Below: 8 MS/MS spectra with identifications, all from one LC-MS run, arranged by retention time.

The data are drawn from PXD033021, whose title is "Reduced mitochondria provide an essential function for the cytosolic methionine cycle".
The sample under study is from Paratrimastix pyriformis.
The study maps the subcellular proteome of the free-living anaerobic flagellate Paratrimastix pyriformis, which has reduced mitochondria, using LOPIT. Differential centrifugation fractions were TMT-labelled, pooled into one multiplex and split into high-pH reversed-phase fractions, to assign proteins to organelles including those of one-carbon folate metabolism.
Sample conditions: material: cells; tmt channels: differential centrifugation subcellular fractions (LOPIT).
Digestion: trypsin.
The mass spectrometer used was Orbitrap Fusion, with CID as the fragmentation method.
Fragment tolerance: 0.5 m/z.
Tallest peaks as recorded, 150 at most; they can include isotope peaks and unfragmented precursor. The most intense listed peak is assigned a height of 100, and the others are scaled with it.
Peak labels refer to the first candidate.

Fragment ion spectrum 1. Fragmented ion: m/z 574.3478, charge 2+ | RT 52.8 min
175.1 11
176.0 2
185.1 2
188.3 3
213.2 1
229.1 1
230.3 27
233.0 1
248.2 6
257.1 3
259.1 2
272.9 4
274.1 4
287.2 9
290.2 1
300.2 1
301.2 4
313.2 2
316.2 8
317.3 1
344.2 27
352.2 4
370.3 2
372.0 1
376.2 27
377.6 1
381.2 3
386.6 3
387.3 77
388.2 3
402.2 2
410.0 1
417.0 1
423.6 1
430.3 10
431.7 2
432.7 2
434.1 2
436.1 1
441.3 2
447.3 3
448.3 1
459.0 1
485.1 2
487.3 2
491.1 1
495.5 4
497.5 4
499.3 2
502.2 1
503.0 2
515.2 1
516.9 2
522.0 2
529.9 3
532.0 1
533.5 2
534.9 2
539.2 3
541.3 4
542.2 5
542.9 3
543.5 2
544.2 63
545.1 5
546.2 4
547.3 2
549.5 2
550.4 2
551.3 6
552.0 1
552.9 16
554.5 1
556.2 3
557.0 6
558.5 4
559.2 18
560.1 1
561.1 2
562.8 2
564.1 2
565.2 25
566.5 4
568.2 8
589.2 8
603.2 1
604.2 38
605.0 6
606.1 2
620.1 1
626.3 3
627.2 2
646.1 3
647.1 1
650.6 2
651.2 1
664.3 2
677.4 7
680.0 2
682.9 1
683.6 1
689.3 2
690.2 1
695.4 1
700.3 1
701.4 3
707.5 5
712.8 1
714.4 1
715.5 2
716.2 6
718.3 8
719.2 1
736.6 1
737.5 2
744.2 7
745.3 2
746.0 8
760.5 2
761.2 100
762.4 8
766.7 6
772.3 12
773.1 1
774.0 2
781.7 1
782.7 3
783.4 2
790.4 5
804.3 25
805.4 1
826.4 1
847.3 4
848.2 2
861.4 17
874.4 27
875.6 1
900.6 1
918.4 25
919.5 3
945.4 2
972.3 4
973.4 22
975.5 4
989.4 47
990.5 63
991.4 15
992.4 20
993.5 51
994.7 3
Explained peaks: y1 +K(tmt) (376.2), y2 +A (447.3), y3 +P (544.2), y5 +PY (804.3), y6 +G (861.4), b1 +(tmt)-G (287.2), b2 +G (344.2), b4 +PY (604.2), b5 +P (701.4), b6 +A (772.3), a1 (259.1), parent-H2O++ (565.2), y3 isotope (545.1), b4 isotope (605.0), y5 isotope (805.4)
Assignment: (tmt)-GGPYPAK(tmt) [almost certain]
Precursor mass error: +0.7 ppm | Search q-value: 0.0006

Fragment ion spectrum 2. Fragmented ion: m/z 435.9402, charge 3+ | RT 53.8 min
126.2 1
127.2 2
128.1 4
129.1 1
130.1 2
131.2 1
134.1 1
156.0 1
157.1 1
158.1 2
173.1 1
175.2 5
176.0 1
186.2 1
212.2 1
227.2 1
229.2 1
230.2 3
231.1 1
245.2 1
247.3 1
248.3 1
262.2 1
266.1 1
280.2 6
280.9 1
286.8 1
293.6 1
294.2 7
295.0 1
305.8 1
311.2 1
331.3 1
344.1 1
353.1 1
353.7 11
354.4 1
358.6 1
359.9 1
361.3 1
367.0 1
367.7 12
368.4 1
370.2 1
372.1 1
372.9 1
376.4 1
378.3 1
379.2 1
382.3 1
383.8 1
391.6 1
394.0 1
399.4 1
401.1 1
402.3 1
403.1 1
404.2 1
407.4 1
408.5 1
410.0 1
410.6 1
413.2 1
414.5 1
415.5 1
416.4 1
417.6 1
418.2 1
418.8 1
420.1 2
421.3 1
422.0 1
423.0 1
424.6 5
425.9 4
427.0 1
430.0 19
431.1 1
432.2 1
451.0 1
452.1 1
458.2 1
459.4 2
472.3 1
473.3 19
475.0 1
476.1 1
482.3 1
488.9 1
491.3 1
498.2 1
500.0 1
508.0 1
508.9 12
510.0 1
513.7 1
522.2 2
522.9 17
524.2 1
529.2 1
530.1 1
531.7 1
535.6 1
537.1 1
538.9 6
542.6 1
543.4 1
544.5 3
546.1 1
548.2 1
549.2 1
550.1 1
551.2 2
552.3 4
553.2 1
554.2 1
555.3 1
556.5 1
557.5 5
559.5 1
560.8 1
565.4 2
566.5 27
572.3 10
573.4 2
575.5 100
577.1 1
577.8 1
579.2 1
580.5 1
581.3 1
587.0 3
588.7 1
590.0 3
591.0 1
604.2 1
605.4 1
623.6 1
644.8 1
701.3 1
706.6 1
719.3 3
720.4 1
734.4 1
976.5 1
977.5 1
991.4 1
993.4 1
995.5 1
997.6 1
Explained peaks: y1 +R (175.2), y5 (572.3), y6 +F (719.3), b1++ +(tmt)-K(tmt) (294.2), b2++ +F (367.7), b4++ +PN (473.3), b5++ +V (522.9), b6++ +S (566.5), y1-NH3 (158.1), b6-H2O++ (557.5), parent-H2O+++ (430.0), y5 isotope (573.4), y6 isotope (720.4)
Assignment: (tmt)-K(tmt)FPNVSR [almost certain]
Precursor mass error: +1.3 ppm | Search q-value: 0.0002

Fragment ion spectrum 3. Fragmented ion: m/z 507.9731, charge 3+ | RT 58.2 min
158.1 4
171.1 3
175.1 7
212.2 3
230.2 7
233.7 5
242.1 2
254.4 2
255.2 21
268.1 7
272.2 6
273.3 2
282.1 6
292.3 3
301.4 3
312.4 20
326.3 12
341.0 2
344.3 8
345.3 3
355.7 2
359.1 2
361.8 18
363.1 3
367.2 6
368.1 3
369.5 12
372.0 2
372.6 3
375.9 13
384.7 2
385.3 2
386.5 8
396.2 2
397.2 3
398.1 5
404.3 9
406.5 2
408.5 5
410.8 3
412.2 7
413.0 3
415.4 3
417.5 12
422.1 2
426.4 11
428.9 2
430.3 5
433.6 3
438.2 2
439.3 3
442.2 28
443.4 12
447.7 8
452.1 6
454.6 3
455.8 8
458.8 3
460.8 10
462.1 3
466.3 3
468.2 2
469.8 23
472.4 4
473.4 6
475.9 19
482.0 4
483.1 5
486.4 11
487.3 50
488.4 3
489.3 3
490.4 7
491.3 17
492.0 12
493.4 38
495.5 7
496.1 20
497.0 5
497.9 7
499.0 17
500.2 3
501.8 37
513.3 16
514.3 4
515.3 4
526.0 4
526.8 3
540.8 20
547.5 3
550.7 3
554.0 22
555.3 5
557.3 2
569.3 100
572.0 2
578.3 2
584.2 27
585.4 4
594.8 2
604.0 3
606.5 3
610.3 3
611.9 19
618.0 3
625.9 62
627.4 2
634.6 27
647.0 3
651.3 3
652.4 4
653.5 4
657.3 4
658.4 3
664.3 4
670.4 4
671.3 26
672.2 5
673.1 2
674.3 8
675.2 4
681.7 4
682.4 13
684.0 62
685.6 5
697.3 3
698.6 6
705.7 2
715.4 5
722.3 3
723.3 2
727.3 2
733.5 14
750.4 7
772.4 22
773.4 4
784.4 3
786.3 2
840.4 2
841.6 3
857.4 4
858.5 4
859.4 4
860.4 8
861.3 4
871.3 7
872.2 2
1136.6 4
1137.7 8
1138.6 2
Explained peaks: y1 +R (175.1), y2 +P (272.2), y4 +GL (442.2), y5 +A (513.3), y6 +A (584.2), y7 +S (671.3), y8 +T (772.4), y9 +V (871.3), y12 +PPA (1136.6), b4 (651.3), b4++ (326.3), b5 +V (750.4), b5++ (375.9), b6++ +T (426.4), b7++ +S (469.8), b9++ +AA (540.8), b10 +G (1137.7), b11++ +L (625.9), b7-H2O++ (460.8), y5-NH3 or b8-H2O++ (496.1), b10++ or y12++ (569.3), parent-H2O+++ (501.8), y5 isotope (514.3), y6 isotope (585.4), y7 isotope (672.2), y8 isotope (773.4), y9 isotope (872.2), b10 isotope (1138.6)
Assignment: (tmt)-RPPAVTSAAGLPR [almost certain]
Precursor mass error: -1.0 ppm | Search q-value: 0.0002

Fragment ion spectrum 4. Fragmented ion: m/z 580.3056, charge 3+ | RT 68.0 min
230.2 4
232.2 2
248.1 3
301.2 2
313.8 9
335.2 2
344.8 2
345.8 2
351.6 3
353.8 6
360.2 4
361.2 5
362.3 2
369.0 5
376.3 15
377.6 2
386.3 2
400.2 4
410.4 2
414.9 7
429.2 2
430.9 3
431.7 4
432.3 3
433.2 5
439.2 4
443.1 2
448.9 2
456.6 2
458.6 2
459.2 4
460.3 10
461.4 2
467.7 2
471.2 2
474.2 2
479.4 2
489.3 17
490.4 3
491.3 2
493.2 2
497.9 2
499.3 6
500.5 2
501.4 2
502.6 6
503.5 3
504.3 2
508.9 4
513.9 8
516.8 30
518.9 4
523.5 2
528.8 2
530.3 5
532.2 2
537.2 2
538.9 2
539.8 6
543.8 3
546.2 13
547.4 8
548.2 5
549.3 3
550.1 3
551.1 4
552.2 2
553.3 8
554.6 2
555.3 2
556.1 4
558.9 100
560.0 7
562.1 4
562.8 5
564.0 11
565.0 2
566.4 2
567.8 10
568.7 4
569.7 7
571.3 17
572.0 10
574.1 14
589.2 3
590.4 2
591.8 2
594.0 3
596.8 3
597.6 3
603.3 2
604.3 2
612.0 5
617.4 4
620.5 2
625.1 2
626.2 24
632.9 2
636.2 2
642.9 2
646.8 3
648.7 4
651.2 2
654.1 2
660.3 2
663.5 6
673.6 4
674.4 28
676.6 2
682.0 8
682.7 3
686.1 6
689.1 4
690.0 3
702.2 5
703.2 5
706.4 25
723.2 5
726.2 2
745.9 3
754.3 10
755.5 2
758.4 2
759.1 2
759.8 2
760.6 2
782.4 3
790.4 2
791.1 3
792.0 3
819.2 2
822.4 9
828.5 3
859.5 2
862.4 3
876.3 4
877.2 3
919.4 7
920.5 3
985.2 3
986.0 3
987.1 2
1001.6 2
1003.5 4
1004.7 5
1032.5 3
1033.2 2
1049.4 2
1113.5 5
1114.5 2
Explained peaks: y1 +K(tmt) (376.3), y2 +L (489.3), y3++ +H (313.8), y4 +Q (754.3), y9++ (682.0), b4 (723.2), b5 +V (822.4), b7 +YQ (1113.5), y3 or b8++ (626.2), y2 isotope (490.4), b7 isotope (1114.5)
Assignment: (tmt)-M(ox)GC(cam)EVYQHLK(tmt) [almost certain]
Precursor mass error: +0.1 ppm | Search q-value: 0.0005

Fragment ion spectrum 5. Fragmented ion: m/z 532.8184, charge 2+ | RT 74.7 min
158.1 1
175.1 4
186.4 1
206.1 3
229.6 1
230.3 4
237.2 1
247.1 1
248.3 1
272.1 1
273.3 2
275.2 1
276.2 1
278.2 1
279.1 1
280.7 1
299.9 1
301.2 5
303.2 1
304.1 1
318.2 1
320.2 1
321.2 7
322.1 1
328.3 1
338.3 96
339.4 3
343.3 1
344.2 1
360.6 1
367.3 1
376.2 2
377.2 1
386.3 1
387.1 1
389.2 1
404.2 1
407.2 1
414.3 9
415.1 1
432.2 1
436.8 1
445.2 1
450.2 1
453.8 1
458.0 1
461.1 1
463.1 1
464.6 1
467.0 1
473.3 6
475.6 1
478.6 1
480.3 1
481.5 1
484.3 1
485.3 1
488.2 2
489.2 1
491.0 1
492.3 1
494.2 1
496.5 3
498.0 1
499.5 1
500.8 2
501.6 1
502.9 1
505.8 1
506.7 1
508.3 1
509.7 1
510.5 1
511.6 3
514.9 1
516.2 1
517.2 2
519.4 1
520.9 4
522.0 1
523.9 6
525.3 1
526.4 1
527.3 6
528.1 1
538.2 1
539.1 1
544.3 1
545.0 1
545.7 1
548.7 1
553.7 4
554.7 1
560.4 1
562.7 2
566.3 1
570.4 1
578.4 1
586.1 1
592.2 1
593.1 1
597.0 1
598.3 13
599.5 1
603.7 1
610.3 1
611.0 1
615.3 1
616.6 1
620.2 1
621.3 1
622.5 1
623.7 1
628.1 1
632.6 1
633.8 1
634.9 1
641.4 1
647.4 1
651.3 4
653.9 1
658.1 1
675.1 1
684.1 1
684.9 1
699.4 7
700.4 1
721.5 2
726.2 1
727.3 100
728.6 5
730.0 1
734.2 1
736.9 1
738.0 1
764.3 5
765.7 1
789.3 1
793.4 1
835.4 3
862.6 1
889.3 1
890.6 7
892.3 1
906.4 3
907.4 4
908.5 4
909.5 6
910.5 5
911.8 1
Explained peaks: y1 +R (175.1), y2 +Y (338.3), y5 +LAE (651.3), y6 +I (764.3), b1 +(tmt)-A (301.2), b2 +I (414.3), b3 +L (527.3), b4 +A (598.3), b5 +E (727.3), b6 +Y (890.6), y2-NH3 (321.2), a5 (699.4), parent-H2O++ (523.9), b2 isotope (415.1)
Assignment: (tmt)-AILAEYR [almost certain]
Precursor mass error: -0.6 ppm | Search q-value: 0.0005

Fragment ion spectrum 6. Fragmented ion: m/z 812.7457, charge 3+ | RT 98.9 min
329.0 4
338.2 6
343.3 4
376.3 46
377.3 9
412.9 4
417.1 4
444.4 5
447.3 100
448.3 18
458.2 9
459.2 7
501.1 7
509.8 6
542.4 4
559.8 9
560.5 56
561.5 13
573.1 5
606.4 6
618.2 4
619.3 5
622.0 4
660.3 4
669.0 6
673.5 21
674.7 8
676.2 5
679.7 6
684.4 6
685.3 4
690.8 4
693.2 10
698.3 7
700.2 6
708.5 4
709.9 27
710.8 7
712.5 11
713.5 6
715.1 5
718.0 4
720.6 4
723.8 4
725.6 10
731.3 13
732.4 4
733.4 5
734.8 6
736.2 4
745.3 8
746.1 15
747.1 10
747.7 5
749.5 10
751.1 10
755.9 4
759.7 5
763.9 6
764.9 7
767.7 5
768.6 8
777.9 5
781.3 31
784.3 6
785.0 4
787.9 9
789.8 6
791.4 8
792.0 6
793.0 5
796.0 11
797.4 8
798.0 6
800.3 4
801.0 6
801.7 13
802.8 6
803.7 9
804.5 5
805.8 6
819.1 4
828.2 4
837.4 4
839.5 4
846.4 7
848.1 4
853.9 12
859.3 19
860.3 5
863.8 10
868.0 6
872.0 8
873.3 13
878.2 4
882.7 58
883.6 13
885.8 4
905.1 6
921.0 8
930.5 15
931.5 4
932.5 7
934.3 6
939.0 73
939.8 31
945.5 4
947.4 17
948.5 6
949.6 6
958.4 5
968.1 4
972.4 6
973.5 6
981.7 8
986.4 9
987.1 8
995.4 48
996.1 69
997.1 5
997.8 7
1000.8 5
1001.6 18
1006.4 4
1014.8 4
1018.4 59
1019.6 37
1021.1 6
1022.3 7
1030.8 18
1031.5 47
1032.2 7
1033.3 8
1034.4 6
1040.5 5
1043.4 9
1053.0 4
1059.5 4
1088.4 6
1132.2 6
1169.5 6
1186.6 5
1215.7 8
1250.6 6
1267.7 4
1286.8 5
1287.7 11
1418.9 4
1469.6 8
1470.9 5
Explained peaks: y1 +K(tmt) (376.3), y2 +A (447.3), y3 +I (560.5), y4 +L (673.5), y9 (1250.6), y11++ +PA (709.9), y12++ +A (745.3), y14++ +SE (853.9), y16++ +SA (932.5), b4 (660.3), b5 +A (731.3), b7 +SE (947.4), b8 +A (1018.4), b10 +PA (1186.6), b15++ (882.7), b16++ +L (939.0), b17++ +I (995.4), b18++ +A (1031.5), y3-H2O (542.4), b15-H2O++ (873.3), b17-H2O++ (986.4), y1 isotope (377.3), y2 isotope (448.3), y3 isotope (561.5), b5 isotope (732.4), b7 isotope (948.5), b8 isotope (1019.6)
Assignment: (tmt)-VDESASEAPADEM(ox)DALIAK(tmt) [almost certain]
Precursor mass error: +0.4 ppm | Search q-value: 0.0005

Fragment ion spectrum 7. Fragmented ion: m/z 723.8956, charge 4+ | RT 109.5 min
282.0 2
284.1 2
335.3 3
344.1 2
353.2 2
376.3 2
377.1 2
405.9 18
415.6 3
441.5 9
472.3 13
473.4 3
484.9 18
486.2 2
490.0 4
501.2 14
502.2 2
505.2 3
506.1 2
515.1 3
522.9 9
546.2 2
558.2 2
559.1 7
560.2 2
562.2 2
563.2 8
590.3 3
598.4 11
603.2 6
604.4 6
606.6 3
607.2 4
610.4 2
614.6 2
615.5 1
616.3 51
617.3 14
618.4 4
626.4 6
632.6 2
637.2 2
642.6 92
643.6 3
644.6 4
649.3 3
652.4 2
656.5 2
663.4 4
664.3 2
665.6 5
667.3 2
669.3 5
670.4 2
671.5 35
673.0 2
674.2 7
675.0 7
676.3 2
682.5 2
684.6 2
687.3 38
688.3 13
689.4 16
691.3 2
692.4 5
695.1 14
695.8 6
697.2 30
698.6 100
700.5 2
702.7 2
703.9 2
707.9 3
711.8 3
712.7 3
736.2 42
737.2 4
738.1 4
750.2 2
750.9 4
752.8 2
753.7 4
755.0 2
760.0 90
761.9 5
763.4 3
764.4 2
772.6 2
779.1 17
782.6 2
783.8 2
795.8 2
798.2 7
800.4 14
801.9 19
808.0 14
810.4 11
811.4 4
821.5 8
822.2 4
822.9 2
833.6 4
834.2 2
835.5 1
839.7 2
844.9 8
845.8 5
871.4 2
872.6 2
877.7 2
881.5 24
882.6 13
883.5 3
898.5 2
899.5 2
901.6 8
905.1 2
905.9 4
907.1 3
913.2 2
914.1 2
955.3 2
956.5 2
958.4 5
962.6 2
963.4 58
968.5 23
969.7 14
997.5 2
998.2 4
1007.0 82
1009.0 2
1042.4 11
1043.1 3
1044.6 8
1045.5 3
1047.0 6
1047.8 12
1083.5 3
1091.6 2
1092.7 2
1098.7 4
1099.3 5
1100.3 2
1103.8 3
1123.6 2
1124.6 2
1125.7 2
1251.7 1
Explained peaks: y4 (472.3), y5 +S (559.1), y6 +G (616.3), y7 +A (687.3), y8 +L (800.4), y9 +A (871.4), y10 +P (968.5), y10++ (484.9), y11 +D (1083.5), y15++ (763.4), y16++ +Y (844.9), y19++ +PLL (1007.0), y19+++ (671.5), y20++ +A (1042.4), b3 +(tmt)-VGD (501.2), b5 +PV (697.2), b6 +L (810.4), b6++ (405.9), b7 +A (881.5), b7++ (441.5), b13++ (821.5), b16++ +PAD (963.4), b16+++ (642.6), b18++ +PA (1047.0), b18+++ (698.6), b19+++ +L (736.2), b21+++ +AG (779.1), b22+++ +S (808.0), y14++ or y20+++ (695.1), y4 isotope (473.4), b3 isotope (502.2), y5 isotope (560.2), y6 isotope (617.3), y7 isotope (688.3), b6 isotope (811.4), b7 isotope (882.6), y10 isotope (969.7)
Assignment: (tmt)-VGDPVLAPLLYHHPADPALAGSPAER [almost certain]
Precursor mass error: +1.3 ppm | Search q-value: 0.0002

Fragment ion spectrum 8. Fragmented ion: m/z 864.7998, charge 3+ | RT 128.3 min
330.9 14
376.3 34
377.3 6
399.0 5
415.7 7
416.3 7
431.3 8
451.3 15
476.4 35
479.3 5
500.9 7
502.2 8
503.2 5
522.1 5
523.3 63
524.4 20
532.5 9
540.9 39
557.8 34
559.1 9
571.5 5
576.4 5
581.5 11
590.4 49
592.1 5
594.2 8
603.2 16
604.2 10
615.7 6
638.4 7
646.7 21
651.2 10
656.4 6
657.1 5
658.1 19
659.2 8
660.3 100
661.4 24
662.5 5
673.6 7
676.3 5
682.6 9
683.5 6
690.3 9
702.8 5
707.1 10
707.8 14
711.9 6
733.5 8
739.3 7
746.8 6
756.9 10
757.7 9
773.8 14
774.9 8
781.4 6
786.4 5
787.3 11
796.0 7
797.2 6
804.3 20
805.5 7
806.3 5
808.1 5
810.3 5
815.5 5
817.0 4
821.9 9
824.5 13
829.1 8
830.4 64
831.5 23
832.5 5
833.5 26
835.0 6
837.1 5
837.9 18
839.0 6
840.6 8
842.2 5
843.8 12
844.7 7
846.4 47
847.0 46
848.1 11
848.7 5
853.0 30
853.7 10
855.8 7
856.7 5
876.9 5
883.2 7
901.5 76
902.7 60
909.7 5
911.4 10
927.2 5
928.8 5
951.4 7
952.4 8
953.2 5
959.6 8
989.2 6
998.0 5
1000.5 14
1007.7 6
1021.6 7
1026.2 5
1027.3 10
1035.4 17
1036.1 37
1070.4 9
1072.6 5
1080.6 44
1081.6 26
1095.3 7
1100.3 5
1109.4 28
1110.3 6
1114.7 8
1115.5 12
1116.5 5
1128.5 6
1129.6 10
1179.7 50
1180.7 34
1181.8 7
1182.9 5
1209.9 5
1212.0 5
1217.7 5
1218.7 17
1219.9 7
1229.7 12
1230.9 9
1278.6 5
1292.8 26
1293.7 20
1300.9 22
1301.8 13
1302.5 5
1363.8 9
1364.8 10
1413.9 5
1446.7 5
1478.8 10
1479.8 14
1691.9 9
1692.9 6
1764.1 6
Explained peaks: y1 +K(tmt) (376.3), y2 +F (523.3), y3 +H (660.3), y3++ (330.9), y5 +GL (830.4), y6 +A (901.5), y6++ (451.3), y7 +V (1000.5), y8 +N (1114.7), y8++ (557.8), y9 +D (1229.7), y10 +A (1300.9), y10++ (651.2), y11 +I (1413.9), y11++ (707.8), y12++ +V (756.9), y13++ +E (821.9), b2 +(tmt)-SN (431.3), b4 +AT (603.2), b5 +S (690.3), b6 +N (804.3), b7 +F (951.4), b7++ (476.4), b8 +E (1080.6), b8++ (540.9), b9 +V (1179.7), b9++ (590.4), b10 +I (1292.8), b10++ (646.7), b11 +A (1363.8), b11++ (682.6), b12 +D (1478.8), b14 +NV (1691.9), b14++ (846.4), b18++ (1035.4), b19++ +F (1109.4), b6-NH3 (787.3), y1 isotope (377.3), y2 isotope (524.4), y3 isotope (661.4), b6 isotope (805.5), y5 isotope (831.5), b9 isotope (1180.7), y9 isotope (1230.9), b10 isotope (1293.7), y10 isotope (1301.8), b11 isotope (1364.8), b14 isotope (1692.9)
Assignment: (tmt)-SNATSNFEVIADNVAGLHFK(tmt) [almost certain]
Precursor mass error: +1.0 ppm | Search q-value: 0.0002